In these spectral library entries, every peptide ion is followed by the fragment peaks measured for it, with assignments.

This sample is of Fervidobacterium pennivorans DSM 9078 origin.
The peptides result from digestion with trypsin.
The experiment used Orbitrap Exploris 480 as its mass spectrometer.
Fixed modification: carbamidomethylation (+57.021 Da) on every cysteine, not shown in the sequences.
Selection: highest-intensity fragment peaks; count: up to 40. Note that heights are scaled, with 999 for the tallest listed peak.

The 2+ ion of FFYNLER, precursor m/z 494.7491
120.081,999 = immonium F;
129.066,55;
129.102,86;
136.075,577 = immonium Y;
147.112,40;
148.061,27;
159.113,39;
175.119,124 = y1;
197.128,80;
201.123,38;
207.113,31;
215.139,105;
219.079,28;
226.118,26;
226.533,42;
226.564,107;
229.119,32;
249.159,323;
267.149,293 = a2;
277.155,43;
278.112,42 = internal-YN;
283.144,25;
284.124,37;
295.144,44 = b2;
304.161,44 = y2;
338.083,118;
417.128,43;
417.246,25 = y3;
435.136,306;
437.135,33;
474.293,25;
531.288,135 = y4;
561.298,25;
585.792,46;
587.378,35;
694.351,479 = y5;
708.366,37;
745.444,59;
841.418,140 = y6;
942.464,67
Confidence: firm, 99%